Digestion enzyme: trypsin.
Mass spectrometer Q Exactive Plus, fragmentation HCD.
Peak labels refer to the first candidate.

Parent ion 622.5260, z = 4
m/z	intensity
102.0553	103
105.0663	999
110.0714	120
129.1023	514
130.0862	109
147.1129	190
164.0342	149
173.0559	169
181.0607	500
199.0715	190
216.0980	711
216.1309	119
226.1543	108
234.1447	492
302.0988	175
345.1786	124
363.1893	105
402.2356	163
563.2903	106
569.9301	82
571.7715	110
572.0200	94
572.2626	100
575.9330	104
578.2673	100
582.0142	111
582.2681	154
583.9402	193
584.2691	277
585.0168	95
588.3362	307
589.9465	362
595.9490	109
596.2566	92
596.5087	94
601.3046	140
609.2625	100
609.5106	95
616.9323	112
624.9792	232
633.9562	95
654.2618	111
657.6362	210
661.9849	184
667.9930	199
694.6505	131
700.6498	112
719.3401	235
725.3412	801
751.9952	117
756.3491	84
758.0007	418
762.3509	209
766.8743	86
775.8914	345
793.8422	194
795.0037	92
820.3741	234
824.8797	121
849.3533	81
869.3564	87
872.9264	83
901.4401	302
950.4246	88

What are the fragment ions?
147.1129 y1
234.1447 y2
363.1893 y3
588.3362 y5
824.8797 y14(2+)
595.9490 y15(3+)
950.4246 y17(2+)
633.9562 y17(3+)
657.6362 y18(3+)
700.6498 y19(3+)
758.0007 y21(3+)
216.0980 b2
751.9952 b21(3+)
129.1023 y1-H2O
130.0862 y1-NH3
216.1309 y2-H2O
345.1786 y3-H2O
775.8914 y14-H3PO4(2+)
872.9264 y16-H3PO4(2+)
901.4401 y17-H3PO4(2+)
199.0715 b2-NH3
302.0988 internal-GDE
102.0553 imm(E)
110.0714 imm(H)

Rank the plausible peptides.
SQGDEAGGHGEDRPEPLS[Phospho]PKESK
Probability correct: 99%

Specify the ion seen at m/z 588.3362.
The ion at m/z 588.3362 is y5, corresponding to the last 5 residues (PKESK), charge 1+.

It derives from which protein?
Opioid growth factor receptor (OGFR, Q9NZT2), residues 361 to 383.

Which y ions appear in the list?
y1, y2, y3, y5, y14, y15, y17, y18, y19 and y21.